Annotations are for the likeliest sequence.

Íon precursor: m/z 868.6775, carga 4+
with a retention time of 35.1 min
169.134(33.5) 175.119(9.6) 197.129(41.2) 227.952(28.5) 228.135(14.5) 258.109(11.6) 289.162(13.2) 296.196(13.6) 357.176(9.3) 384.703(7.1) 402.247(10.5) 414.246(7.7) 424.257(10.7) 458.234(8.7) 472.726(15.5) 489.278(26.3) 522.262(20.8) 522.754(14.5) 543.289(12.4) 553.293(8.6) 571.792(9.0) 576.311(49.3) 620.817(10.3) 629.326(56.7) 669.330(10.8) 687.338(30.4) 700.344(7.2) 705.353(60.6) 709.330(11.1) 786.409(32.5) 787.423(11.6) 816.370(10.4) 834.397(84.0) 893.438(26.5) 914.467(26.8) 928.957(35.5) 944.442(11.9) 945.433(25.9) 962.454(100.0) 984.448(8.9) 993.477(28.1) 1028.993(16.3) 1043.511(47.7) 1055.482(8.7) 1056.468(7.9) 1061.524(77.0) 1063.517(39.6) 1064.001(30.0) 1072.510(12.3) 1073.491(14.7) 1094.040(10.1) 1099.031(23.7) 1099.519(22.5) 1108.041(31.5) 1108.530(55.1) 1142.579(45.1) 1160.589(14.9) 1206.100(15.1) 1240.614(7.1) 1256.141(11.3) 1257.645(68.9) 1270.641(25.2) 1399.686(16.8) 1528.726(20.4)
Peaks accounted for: internal PV-CO (169.134), y(1) (175.119), internal PV (197.129), internal VQ (228.135), internal QE (258.109), y(2) (289.162), internal PVV (296.196), internal VQE (357.176), b(8)-H2O++ (384.703), y(3) (402.247), b(4) (414.246), internal PVVQ (424.257), y(8)-H2O++ (472.726), y(4) (489.278), b(10)++ (522.262), y(9)-NH3++ (522.754), b(5) (543.289), b(11)++ (571.792), y(5) (576.311), y(11)-NH3++ (620.817), y(11)++ (629.326), b(7)-H2O (669.330), b(7) (687.338), b(13)++ (700.344), y(6) (705.353), b(8) (786.409), y(7) (834.397), b(16)++ (893.438), b(9) (914.467), b(17)++ (928.957), y(8)-H2O (944.442), y(8)-NH3 (945.433), y(8) (962.454), b(18)++ (993.477), b(19)++ (1028.993), b(10) (1043.511), y(9) (1061.524), b(20)-NH3++ (1064.001), b(20)++ (1072.510), b(21)-H2O++ (1099.031), b(21)-NH3++ (1099.519), b(11) (1142.579), y(10) (1160.589), y(11)-NH3 (1240.614), y(11) (1257.645), b(12) (1270.641), b(13) (1399.686), b(14) (1528.726)
Likeliest peptide: RGTVEGSVQEVQEEKEAEASAPVVQEESSINR
Probability: 99%
Modified residues: none; Formula: C142H235N43O58; Monoisotopic mass: 3470.6761 Da; Intensity explained: 82%; Cleavages seen: 26 of 31; Protein: PHD finger protein 24 (Phf24, Q80TL4)

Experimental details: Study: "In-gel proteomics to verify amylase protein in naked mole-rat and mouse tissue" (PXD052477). The study covers Mus musculus and Heterocephalus glaber. Sample details: extract: in-gel tryptic digest. The protease here was trypsin. Acquisition details: instrument Orbitrap Exploris 480, fragmentation HCD.